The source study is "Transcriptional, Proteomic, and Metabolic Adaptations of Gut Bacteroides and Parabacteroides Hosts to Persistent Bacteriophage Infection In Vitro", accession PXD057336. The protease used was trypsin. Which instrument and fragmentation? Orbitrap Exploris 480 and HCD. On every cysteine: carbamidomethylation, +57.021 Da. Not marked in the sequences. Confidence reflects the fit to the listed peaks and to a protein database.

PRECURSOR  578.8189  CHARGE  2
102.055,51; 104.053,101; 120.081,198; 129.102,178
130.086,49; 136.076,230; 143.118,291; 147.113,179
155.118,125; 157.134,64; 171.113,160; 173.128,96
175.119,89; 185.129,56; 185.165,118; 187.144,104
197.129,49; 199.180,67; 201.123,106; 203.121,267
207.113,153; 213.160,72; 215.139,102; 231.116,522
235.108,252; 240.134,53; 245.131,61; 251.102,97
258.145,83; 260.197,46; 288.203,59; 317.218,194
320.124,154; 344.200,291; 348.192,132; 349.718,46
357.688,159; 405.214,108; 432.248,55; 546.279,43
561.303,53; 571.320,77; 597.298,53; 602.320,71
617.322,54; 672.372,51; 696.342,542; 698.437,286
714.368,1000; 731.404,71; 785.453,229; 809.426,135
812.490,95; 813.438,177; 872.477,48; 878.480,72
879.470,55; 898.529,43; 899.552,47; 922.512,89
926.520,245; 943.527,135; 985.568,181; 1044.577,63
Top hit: VMIVPAWQGR, probability 99%
PTMs: none | Elemental formula: C53H85N15O12S | Calculated monoisotopic mass: 1155.6223 Da | Intensity explained: 32% | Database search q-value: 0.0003 | From protein: Uncharacterized protein (DWX27_16305, A0AAQ0RS18) | Position in protein: 59-68 | Measured neutral mass: 1155.623 Da | Order not fixed by the main ion series: V1-M2, P5-A6, W7-G9
Peak identities:
104.053	imm. M
175.119	y1
203.121	a2
231.116	b2
344.200	b3
357.688	y6^2
546.279	y4
714.368	y6
813.438	y7
926.520	y8